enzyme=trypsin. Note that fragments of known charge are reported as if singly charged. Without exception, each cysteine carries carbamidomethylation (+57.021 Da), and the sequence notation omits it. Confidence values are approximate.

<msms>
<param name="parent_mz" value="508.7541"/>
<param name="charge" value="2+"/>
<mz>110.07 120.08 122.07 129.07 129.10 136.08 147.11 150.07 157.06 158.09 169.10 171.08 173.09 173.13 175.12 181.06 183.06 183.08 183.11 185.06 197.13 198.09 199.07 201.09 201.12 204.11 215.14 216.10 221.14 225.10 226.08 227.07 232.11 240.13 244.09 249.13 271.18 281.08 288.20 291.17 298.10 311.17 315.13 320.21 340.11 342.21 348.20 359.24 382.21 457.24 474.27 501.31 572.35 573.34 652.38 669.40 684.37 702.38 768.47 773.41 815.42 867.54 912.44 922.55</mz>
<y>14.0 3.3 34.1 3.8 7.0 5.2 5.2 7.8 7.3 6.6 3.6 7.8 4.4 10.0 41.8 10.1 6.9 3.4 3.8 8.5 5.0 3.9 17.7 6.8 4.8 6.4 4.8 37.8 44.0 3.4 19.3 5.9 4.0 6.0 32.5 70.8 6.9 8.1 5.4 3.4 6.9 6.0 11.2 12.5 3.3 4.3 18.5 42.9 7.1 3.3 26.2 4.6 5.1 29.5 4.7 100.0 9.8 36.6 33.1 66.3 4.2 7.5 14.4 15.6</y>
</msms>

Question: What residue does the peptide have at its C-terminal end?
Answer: Arginine [R].

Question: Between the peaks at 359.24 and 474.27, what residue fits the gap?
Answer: The separation is 115.03, consistent with aspartate (D) at residue mass 115.03.

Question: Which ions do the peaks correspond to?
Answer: y7 at 773.41; y3 at 359.24; y1 at 175.12; a2 at 216.10; y6 at 702.38; b2 at 244.09; y5 at 573.34; y4 at 474.27; b2-H2O at 226.08; b3 at 315.13; y6-H2O at 684.37; y2-NH3 at 271.18; b3-NH3 at 298.10; int(EA) at 201.09; y1-NH3 at 158.09; b2-NH3 at 227.07; y2 at 288.20; int(EA-CO) at 173.09; y3-NH3 at 342.21; int(EA-H2O) at 183.08; y4-NH3 at 457.24

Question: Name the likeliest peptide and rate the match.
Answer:
1. NEAEVDALR (99%)

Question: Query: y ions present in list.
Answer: y1, y2, y3, y4, y5, y6 and y7.